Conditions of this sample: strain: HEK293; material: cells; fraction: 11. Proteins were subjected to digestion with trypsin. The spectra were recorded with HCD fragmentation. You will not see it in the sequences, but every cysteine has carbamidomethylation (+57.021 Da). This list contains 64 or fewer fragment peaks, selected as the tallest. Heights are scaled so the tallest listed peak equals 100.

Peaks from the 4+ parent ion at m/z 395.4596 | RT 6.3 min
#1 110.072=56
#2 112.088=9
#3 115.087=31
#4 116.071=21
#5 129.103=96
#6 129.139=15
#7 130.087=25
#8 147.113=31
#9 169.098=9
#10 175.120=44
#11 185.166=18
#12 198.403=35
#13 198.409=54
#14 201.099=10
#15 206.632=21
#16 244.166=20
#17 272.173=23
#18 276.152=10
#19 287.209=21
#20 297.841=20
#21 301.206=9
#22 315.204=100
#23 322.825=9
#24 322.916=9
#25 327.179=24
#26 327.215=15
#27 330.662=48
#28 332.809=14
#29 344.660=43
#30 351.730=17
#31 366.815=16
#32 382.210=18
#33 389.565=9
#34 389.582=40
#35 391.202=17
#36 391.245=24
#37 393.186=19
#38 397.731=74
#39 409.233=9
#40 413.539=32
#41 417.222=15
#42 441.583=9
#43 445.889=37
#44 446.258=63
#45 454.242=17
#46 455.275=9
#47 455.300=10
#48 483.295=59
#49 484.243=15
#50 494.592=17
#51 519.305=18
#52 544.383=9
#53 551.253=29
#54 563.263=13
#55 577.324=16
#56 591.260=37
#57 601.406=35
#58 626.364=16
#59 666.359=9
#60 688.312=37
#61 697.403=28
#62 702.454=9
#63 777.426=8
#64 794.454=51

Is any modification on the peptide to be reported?
No, none to report.

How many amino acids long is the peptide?
It has 13 residues.

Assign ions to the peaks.
y1 +K 147.113
y2 +P 244.166
y5 +ERP 626.364
y6 +A 697.403
y7 +P 794.454
y7^2 397.731
y8^2 +P 446.258
y8^3 297.841
y12^3 494.592
b4 551.253
b5 +H 688.312
b5^2 344.660
b6^2 +P 393.186
b10^3 413.539
b11^3 +P 445.889
y1-18 129.103
y1-17 130.087
y7-17 777.426
precursor-17^4 391.202
internal-PAER 454.242
internal-CHRH 591.260
imm. H 110.072
imm. R-17 112.088

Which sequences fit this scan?
PCHRHPPAERPPK
Certainty: 0.99

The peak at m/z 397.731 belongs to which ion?
m/z 397.731 is assigned as y7^2, that is, the last 7 residues (PAERPPK), charge 2+.